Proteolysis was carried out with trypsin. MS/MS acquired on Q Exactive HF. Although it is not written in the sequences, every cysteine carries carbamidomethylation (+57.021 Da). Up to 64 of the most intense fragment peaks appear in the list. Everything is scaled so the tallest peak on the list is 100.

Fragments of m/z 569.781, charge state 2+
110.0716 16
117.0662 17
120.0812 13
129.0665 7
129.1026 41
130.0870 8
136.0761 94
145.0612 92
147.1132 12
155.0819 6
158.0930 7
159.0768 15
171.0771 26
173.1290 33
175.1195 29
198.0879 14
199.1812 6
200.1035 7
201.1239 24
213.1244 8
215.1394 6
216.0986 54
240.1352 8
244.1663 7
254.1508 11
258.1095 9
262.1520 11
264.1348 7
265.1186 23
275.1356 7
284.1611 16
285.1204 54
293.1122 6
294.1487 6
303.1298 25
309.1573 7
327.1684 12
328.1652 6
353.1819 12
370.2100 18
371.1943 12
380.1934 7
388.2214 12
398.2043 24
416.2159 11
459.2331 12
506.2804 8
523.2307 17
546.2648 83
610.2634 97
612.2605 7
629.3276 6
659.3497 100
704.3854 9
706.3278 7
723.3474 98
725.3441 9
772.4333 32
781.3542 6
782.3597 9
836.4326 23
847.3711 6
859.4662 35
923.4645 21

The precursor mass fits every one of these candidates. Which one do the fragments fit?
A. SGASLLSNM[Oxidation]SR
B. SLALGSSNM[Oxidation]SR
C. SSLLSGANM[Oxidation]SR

Answer A: SGASLLSNM[Oxidation]SR.

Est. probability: 0.99
Explained peaks:
175.12: y_1+ +R
262.15: y_2+ +S
523.23: y_4+ +NM[Oxidation]
610.26: y_5+ +S
723.35: y_6+ +L
836.43: y_7+ +L
923.46: y_8+ +S
145.06: b_2+ +SG
216.10: b_3+ +A
303.13: b_4+ +S
416.22: b_5+ +L
158.09: y_1-NH3+
459.23: y_4-CH4SO+
546.26: y_5-CH4SO+
659.35: y_6-CH4SO+
706.33: y_6-NH3+
772.43: y_7-CH4SO+
859.47: y_8-CH4SO+
198.09: b_3-H2O+
285.12: b_4-H2O+
398.20: b_5-H2O+
117.07: a_2+
275.14: a_4+
388.22: a_5+
129.07: int(GA)
159.08: int(AS)
173.13: int(SL-CO)
201.12: int(SL)